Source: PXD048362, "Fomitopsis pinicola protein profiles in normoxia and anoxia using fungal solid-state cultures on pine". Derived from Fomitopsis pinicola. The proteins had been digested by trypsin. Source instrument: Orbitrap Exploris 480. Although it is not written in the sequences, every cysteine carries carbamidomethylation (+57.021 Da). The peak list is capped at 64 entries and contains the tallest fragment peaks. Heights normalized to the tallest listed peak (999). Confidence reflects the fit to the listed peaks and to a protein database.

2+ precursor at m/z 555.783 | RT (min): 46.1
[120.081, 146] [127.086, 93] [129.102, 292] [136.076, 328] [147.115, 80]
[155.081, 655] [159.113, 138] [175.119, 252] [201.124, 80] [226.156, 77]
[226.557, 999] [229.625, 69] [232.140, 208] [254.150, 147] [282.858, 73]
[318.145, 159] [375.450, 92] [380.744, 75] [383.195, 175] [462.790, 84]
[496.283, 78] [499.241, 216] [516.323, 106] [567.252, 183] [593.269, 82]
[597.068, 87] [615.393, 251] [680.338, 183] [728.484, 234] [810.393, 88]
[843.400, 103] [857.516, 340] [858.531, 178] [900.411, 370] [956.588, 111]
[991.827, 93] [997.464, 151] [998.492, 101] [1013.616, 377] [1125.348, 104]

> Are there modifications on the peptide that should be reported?
The answer is no.

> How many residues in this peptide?
It contains 10 residues.

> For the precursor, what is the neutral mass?
1109.551 Da, from (m/z − 1.00728) × 2.

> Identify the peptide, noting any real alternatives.
IPGYLYGDGR
How sure: confident, 99%

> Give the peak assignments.
Imm-Y (136.08), y1 (175.12), y9(2+) (499.24), y2 (232.14), y6 (680.34), y5 (567.25), int PGY (318.15), y7 (843.40)